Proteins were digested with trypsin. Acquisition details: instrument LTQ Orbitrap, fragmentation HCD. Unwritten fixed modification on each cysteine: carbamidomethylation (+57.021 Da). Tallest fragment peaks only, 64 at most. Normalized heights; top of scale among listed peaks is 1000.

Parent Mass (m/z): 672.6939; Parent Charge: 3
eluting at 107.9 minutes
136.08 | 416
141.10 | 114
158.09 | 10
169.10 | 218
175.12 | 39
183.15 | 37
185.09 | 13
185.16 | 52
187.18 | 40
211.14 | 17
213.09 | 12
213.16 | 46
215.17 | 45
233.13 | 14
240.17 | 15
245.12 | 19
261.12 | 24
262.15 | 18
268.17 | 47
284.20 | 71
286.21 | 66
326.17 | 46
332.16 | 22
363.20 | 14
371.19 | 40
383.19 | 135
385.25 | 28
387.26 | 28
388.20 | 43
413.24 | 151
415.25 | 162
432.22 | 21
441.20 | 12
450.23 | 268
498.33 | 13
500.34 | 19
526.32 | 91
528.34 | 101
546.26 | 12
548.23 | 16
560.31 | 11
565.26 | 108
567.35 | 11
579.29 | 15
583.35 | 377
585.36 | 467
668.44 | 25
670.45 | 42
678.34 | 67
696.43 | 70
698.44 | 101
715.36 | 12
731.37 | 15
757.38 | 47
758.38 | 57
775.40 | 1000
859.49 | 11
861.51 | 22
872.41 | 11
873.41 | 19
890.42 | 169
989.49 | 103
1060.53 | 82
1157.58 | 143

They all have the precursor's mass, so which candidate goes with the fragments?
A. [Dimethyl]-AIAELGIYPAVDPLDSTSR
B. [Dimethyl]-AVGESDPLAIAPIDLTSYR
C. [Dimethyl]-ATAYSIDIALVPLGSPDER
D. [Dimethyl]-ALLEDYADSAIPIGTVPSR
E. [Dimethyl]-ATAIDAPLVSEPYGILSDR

[Dimethyl]-AIAELGIYPAVDPLDSTSR (A). Matched ions (b and y): 20 for A, 1 for B, 1 for C, 3 for D and 2 for E.

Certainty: fairly confident, 90%
What each peak is: y7 (775.40) | immonium Y (136.08) | b6 (583.35) | y4 (450.23) | internal-PA (169.10) | y8 (890.42) | b4 (413.24) | y11 (1157.58) | internal-PAVD (383.19) | internal-PA-CO (141.10) | y5 (565.26) | y9 (989.49) | b5 (526.32) | y10 (1060.53) | b3 (284.20) | b7 (696.43) | y6 (678.34) | y7-NH3 (758.38) | a2 (185.16) | y7-H2O (757.38) | internal-PAV (268.17) | b2 (213.16) | internal-DPL (326.17) | y7++ (388.20) | internal-AELG (371.19) | y1 (175.12) | internal-PL-CO (183.15) | a4 (385.25) | a7 (668.44) | internal-YP (261.12) | internal-YPA (332.16) | y4-H2O (432.22) | y2-NH3 (245.12) | y2 (262.15) | internal-PL (211.14) | y5-NH3 (548.23) | y11++ (579.29) | internal-YP-CO (233.13) | y3 (363.20) | a5 (498.33) | internal-DP-CO (185.09) | internal-DPLD (441.20) | internal-DP (213.09) | b8 (859.49) | y8-H2O (872.41) | y1-NH3 (158.09)